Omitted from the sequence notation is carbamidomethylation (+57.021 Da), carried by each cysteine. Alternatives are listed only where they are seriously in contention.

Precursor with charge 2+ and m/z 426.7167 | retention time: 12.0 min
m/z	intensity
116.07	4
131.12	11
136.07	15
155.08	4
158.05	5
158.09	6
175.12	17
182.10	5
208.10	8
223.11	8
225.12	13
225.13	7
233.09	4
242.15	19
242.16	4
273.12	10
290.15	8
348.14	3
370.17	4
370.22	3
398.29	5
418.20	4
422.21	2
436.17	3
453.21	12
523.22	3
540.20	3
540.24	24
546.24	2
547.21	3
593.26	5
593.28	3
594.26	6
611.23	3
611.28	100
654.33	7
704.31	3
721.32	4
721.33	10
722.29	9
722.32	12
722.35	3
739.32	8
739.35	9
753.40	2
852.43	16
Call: LQASYDR (prob. 90%)
Elemental formula: C36H57N11O13
Theoretical neutral mass: 851.4137 Da
Explained intensity: 61%
Bonds covered: 5 of 6
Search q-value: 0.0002
Observed mass: 851.419 Da
Residues the ladder does not order: Y5-D6
Ions assigned: imm(Y) 136.07 | y1-NH3 158.09 | y1 175.12 | b2 242.15 | y2-NH3 273.12 | y6++ 370.17 | p-NH3++ 418.20 | y3 453.21 | y4-NH3 523.22 | y4 540.24 | y5-H2O 593.26 | y5-NH3 594.26 | y5 611.28 | y6-H2O 721.33 | y6-NH3 722.32 | y6 739.35

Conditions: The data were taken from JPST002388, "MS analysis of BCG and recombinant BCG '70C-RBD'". Sample conditions: organism: Mycobacterium bovis BCG; medium: Sauton medium; extract: SDS-PAGE gel band, in-gel trypsin digest. The protease here was trypsin. The data come from TripleTOF 5600.